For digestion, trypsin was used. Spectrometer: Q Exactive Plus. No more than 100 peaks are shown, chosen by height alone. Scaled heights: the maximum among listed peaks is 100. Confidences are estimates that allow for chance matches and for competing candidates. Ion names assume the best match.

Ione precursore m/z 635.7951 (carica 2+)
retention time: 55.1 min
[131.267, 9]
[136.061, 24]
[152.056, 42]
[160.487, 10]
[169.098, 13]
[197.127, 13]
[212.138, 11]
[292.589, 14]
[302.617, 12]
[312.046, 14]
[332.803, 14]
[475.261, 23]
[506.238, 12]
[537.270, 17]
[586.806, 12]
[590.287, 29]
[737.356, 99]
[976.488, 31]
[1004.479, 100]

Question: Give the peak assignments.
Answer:
| m/z | ion |
|---|---|
| 197.127 | b2 |
| 475.261 | y4 |
| 537.270 | y10-H3PO4 2+ |
| 586.806 | parent-H3PO4 2+ |
| 590.287 | y5 |
| 737.356 | y6 |
| 976.488 | y9-H3PO4 |

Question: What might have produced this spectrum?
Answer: VPS[Phospho]GIFDVNSR, confident, 99%

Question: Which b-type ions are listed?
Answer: b2.

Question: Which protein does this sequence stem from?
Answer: DENN domain-containing protein 4C (DENND4C, Q5VZ89), residues 987 to 997.

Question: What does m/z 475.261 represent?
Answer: m/z 475.261 is identified as y4, representing the last 4 residues (VNSR), charge 1+.

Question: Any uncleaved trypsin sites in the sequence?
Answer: Missed cleavages: none.